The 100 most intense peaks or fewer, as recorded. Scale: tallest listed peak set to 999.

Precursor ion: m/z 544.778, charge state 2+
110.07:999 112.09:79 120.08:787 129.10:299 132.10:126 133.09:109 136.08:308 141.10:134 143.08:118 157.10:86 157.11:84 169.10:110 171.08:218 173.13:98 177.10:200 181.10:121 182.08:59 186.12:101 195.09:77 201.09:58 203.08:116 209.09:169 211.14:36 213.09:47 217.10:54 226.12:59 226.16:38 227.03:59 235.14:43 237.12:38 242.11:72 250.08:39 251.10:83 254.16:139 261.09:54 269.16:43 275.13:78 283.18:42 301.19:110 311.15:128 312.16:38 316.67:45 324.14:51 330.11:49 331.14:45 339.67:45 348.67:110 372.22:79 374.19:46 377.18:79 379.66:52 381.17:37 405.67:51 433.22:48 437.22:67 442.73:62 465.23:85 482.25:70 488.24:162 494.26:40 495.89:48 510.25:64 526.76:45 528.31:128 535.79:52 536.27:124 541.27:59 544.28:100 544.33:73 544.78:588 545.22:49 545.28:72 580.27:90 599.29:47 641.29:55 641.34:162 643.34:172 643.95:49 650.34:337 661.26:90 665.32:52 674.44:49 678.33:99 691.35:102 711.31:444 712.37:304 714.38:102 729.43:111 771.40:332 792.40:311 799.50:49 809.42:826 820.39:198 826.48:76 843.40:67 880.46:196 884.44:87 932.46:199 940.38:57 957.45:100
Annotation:
y1 +L: 132.10
y2 +H: 269.16
y5 +SRE: 641.34
y6 +A: 712.37
y7 +P: 809.42
y8 +A: 880.46
b2 +[-17.0265]-QP: 209.09
b4 +AP: 377.18
b7 +ASR: 691.35
b8 +E: 820.39
b9 +H: 957.45
y7-NH3: 792.40
a2: 181.10
SREH internal: 510.25
PASRE internal: 541.27
PASREH internal: 678.33
immonium H: 110.07
immonium R-NH3: 112.09
Likeliest peptide: [-17.0265]-QPAPASREHL, 99%
Share of listed intensity explained: 31%
Bonds covered: 7 of 9
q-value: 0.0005
Protein match: Pro-interleukin-16 (IL16, Q14005)
Organism: Homo sapiens
Observed mass: 1087.541 Da
Order not shown by the fragments: Q1-P2, S6-R7

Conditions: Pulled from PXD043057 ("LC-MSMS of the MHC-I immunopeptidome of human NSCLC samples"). Sample source (organism): Homo sapiens. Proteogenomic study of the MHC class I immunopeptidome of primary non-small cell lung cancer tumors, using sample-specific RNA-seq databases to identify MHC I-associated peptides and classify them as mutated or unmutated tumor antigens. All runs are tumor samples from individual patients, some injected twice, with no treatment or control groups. The workflow contained no protease digestion step. The data come from orbitrap.